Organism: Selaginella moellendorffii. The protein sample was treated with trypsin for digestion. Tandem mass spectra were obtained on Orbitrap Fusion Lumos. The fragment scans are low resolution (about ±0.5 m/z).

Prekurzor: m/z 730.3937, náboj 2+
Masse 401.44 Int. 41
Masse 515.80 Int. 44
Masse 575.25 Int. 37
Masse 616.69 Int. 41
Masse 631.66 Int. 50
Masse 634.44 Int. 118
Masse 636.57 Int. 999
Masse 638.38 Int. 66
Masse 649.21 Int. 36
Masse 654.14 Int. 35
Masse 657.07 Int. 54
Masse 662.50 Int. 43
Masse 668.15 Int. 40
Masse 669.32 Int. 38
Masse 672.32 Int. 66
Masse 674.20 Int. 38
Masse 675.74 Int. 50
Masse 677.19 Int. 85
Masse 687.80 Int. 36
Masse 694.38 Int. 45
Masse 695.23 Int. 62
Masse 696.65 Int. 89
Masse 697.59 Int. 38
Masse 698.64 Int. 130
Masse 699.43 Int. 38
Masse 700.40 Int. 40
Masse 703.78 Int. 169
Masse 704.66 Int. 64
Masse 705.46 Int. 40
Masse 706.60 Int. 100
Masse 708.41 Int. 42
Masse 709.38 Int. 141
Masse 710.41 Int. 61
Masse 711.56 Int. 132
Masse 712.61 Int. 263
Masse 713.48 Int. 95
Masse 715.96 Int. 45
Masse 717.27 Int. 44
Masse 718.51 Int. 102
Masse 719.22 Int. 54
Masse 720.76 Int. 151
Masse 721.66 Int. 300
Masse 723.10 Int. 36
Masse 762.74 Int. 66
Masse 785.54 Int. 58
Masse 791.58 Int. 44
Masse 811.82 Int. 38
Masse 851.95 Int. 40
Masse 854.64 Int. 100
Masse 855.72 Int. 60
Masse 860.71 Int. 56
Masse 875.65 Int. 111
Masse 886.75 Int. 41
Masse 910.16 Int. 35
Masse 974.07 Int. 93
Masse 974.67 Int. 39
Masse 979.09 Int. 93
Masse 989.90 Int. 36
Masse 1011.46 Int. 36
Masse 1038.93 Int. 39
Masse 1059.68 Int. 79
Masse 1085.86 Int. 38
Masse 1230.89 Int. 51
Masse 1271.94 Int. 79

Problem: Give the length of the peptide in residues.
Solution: 13 amino acid residues.

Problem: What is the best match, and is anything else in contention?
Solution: STPGEIIKPDQFK
Confidence in the match: almost certain
Alternative assignments: -

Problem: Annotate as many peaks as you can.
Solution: {"634.44": "y5", "762.74": "y6", "875.65": "y7", "1271.94": "y11", "636.57": "y11++", "698.64": "b7", "1038.93": "b10", "721.66": "p-H2O++"}

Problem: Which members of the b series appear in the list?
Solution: b7 and b10.